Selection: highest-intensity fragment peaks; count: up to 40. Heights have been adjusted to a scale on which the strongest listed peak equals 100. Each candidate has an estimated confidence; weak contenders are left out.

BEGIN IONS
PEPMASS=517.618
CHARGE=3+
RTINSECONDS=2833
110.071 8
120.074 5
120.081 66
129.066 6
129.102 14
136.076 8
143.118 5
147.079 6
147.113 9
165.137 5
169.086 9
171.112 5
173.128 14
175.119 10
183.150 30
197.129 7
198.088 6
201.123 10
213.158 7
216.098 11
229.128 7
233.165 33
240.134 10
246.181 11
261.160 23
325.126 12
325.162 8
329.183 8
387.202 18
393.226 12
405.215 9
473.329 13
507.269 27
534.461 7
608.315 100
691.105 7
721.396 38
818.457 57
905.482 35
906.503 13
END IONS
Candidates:
1. FLGSIQSPITNFAR [0.99]
Elemental formula: C71H111N19O20
Calculated mass: 1549.8253 Da
Protein: Large ribosomal subunit protein uL10 (rplJ, B0MHE3)
Residues: 138-151
Protein's organism: Anaerostipes caccae
Neutral mass: 1549.832 Da
Assigned peaks: y1 at 175.119; y3 at 393.226; y4 at 507.269; y5 at 608.315; y6 at 721.396; y7 at 818.457; y8 at 905.482; b2 at 261.160; b4 at 405.215; y2-NH3 at 229.128; b4-H2O at 387.202; a2 at 233.165; internal-LG-CO at 143.118; internal-LG at 171.112; internal-SI-CO at 173.128; internal-QS-H2O at 198.088; internal-SI at 201.123; internal-QS at 216.098; internal-SIQ at 329.183; immonium F at 120.081

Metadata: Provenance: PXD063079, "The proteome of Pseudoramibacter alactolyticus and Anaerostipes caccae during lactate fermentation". Organisms in this study: Anaerostipes caccae and Pseudoramibacter alactolyticus. Conditions of this sample: material: cells; time: mid-exponential phase. Digestion of the proteins employed trypsin. Acquired on Q Exactive with HCD.